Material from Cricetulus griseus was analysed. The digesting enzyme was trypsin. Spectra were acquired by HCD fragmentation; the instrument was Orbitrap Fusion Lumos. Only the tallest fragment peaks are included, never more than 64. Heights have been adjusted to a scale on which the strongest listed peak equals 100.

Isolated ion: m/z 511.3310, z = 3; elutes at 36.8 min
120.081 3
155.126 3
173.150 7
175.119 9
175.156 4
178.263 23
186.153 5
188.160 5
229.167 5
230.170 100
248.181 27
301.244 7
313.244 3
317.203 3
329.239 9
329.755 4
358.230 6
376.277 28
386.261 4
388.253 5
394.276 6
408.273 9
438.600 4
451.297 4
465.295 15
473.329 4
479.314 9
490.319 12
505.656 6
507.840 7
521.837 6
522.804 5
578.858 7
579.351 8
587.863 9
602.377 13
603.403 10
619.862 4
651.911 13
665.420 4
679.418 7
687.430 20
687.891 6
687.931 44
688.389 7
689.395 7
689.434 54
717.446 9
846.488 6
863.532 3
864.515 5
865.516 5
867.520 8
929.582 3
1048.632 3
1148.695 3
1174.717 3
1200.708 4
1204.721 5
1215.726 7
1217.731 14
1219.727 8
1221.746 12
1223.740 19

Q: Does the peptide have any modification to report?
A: Yes. On the peptide: a TMT 6/10/11-plex tag on the N-terminus, a TMT 6/10/11-plex tag on K2 and a TMT 6/10/11-plex tag on K7.

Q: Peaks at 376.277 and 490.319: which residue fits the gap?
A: The match is asparagine (N): gap 114.042, residue mass 114.043.

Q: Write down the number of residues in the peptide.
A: Number of residues: 7.

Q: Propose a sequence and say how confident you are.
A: (+229.16)-VK(+229.16)ENLNK(+229.16)
How sure: confident

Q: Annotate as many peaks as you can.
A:
* 376.277 = y1
* 490.319 = y2
* 603.403 = y3
* 717.446 = y4
* 846.488 = y5
* 602.377 = y6 2+
* 329.239 = b1
* 408.273 = b3 2+
* 929.582 = b4
* 465.295 = b4 2+
* 521.837 = b5 2+
* 578.858 = b6 2+
* 301.244 = a1
* 505.656 = prec-NH3 3+
* 230.170 = cleaved tag

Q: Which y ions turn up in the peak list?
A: y1, y2, y3, y4, y5 and y6.